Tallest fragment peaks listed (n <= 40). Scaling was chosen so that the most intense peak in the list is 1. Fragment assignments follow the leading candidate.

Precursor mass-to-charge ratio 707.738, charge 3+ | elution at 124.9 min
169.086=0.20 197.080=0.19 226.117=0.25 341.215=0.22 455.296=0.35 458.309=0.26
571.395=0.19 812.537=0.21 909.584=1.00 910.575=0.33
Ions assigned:
458.309: y4
571.395: y5
812.537: y7
909.584: y8
455.296: y8++
341.215: b3
226.117: internal PQ
Suggested sequence: QLVQSLTGGAAADPQLLLAVR
Confidence in the match: 0.90
Could also be: none close
Modified residues: none | Chemical formula: C93H161N27O29 | Theoretical neutral mass: 2120.1954 Da | Explained intensity: 77% | Bond coverage: 5 of 20 | From protein: CBM20 domain-containing protein (CHLRE_17g719900v5, A0A2K3CQ83) | Protein positions: 979-999 | Protein's organism: Chlamydomonas reinhardtii | Order not fixed by the main ion series: Q1-V3, Q4-D13, Q15-L16, L18-R21

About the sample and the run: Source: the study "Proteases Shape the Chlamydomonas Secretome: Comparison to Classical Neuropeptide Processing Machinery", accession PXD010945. Sample organism: Chlamydomonas reinhardtii. The sample: material: soluble secretome of mating gametes; extract: SDS-PAGE gel slice, tryptic digest. Digestion protease: trypsin. Data acquired on Orbitrap Fusion.